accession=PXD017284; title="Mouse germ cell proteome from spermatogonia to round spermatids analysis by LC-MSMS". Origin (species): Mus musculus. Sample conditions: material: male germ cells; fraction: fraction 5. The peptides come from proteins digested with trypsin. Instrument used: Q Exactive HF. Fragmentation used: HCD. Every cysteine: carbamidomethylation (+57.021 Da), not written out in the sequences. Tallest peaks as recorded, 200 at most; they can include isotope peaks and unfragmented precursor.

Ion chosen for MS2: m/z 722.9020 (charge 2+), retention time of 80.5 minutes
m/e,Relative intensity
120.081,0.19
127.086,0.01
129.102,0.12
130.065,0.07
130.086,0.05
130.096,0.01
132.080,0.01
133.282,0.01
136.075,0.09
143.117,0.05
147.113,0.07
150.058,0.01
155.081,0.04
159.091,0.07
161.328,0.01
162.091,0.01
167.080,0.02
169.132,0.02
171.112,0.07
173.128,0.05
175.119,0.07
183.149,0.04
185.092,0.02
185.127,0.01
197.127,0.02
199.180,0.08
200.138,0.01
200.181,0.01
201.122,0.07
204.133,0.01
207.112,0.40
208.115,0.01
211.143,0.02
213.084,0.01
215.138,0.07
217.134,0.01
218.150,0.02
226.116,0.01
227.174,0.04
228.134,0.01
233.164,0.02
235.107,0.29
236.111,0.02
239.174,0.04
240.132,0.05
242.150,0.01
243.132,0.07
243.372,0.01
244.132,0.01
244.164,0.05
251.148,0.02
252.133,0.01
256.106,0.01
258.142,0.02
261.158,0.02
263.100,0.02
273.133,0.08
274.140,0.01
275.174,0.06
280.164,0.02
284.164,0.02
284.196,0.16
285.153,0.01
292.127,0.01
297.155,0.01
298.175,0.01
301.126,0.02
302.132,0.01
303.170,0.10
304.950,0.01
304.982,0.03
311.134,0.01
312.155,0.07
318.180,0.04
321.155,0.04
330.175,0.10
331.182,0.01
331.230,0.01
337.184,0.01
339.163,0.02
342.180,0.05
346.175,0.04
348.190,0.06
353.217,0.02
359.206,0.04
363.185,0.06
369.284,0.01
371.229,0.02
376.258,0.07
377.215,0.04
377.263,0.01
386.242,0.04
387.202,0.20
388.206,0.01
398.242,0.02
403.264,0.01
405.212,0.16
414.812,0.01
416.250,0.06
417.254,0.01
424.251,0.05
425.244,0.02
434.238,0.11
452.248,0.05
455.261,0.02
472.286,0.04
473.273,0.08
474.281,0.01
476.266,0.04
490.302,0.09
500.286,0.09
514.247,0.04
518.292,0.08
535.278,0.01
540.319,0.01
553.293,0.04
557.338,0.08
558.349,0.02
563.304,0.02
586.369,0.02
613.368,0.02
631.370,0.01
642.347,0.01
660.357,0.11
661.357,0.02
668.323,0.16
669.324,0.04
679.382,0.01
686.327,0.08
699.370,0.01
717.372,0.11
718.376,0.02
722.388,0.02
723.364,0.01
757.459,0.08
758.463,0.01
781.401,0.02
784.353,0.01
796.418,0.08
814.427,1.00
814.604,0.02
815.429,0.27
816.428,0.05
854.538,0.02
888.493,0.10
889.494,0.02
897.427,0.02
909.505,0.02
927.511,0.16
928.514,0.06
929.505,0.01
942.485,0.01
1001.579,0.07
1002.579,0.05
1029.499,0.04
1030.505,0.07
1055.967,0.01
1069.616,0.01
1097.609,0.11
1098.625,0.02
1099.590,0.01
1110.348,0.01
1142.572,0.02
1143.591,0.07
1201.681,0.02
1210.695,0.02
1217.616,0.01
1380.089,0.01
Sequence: SFLGLLPGPSLTDK, probability 0.99
Modifications: none; Chemical formula: C67H109N15O20; Precursor error: -5.5 ppm; Backbone bonds with an ion: 12 of 13
Explained peaks:
147.113: y1
363.185: y3
476.266: y4
563.304: y5
660.357: y6
717.372: y7
814.427: y8
927.511: y9
1097.609: y11
1210.695: y12
679.382: y13++
235.107: b2
348.190: b3
405.212: b4
518.292: b5
631.370: b6
129.102: y1-H2O
130.086: y1-NH3
244.132: y2-H2O
642.347: y6-H2O
699.370: y7-H2O
796.418: y8-H2O
909.505: y9-H2O
455.261: y9-H2O++
330.175: b3-H2O
387.202: b4-H2O
500.286: b5-H2O
613.368: b6-H2O
207.112: a2
377.215: a4
490.302: a5
127.086: internal PG-CO
143.117: internal LG-CO
155.081: internal PG
167.080: internal PS-H2O
171.112: internal LG
173.128: internal SL-CO
183.149: internal LP-CO
185.092: internal PS
197.127: internal LT-H2O
199.180: internal LL-CO
201.122: internal SL
211.143: internal LP
215.138: internal LT
227.174: internal LL
233.164: internal FL-CO
252.133: internal PGP
261.158: internal FL
280.164: internal PSL-H2O
284.196: internal LGL
298.175: internal PSL
318.180: internal FLG
339.163: internal PGPS
452.248: internal PGPSL
514.247: internal PSLTD
553.293: internal PGPSLT
120.081: immonium F
200.181: internal LL-CO 13C
208.115: a2 13C
236.111: b2 13C
388.206: b4-H2O 13C
661.357: y6 13C
718.376: y7 13C
815.429: y8 13C
816.428: y8 13C2
928.514: y9 13C